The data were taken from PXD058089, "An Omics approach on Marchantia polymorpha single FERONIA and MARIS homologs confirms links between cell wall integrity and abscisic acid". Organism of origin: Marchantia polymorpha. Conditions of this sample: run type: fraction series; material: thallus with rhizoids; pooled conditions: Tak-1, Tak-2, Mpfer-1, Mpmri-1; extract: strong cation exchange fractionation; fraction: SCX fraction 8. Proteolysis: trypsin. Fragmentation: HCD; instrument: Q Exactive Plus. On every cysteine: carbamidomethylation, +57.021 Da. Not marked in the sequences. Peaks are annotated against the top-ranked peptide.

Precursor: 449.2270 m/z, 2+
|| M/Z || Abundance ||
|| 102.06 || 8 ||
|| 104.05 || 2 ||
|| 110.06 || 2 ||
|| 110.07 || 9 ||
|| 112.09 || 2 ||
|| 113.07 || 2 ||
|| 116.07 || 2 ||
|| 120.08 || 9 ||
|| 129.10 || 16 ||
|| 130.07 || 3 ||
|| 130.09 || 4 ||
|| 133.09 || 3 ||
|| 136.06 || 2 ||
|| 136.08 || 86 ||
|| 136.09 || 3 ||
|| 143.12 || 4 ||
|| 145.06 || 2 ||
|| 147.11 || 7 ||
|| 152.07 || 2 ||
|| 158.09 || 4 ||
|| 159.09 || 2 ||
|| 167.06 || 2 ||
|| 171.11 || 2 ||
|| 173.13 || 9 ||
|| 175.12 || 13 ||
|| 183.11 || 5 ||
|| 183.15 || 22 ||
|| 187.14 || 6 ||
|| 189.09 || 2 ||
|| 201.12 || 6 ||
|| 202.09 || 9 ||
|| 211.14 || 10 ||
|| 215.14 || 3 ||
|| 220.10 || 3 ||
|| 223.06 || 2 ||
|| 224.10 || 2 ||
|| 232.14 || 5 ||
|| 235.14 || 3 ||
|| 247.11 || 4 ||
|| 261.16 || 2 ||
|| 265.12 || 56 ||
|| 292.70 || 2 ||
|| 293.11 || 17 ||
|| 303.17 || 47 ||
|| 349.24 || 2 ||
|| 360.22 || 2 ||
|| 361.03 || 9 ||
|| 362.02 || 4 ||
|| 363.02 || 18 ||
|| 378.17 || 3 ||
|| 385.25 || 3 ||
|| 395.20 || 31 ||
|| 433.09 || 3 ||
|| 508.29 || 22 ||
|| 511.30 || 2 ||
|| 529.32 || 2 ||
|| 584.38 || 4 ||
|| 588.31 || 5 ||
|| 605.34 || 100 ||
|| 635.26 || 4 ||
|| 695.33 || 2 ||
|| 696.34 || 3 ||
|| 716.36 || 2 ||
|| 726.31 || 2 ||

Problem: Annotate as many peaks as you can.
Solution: 605.34 [y5], 136.08 [imm(Y)], 265.12 [a2], 303.17 [y5²⁺], 395.20 [y3], 508.29 [y4], 183.15 [PL-CO internal], 293.11 [b2], 175.12 [y1], 211.14 [PL internal], 102.06 [imm(E)], 232.14 [y2], 588.31 [y5-NH3], 158.09 [y1-NH3], 378.17 [y3-NH3], 112.09 [imm(R-NH3)]

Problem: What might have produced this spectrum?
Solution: YEPLYGR 0.98